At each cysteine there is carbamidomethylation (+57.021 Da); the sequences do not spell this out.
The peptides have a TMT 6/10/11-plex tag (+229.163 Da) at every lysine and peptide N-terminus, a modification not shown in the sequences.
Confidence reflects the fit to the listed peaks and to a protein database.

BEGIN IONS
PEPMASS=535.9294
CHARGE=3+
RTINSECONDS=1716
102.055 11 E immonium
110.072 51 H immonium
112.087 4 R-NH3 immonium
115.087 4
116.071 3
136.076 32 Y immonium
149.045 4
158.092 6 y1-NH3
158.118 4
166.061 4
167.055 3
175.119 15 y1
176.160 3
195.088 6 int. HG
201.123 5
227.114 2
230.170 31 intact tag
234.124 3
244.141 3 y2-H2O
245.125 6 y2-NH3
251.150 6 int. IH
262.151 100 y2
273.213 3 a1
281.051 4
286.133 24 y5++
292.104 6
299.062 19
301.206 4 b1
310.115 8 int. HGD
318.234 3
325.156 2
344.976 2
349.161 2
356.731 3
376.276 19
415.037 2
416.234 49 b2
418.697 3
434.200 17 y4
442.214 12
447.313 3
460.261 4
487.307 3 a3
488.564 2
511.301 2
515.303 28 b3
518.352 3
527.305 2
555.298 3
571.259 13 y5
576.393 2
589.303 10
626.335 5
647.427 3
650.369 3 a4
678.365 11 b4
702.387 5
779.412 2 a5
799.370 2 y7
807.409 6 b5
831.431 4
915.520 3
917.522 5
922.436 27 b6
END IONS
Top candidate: ADVYEDIHGDSR
Confidence: 99%
Share of listed intensity explained: 73%; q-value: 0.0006; From protein: SURP and G-patch domain-containing protein 2 (Sugp2, Q8CH09); Neutral mass: 1604.766 Da

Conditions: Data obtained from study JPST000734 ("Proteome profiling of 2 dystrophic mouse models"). The sample was obtained from Mus musculus. Experimental condition: strain: C57BL/6 background; material: tibialis anterior muscle; health: mixed: healthy and Duchenne muscular dystrophy models; time: 80 weeks of age; multiplexed genotypes: wild type, mdx, mdx52 (3 mice each); fraction: IEF fraction 23. Digested with trypsin. Spectra were acquired by HCD fragmentation; the instrument was Q Exactive.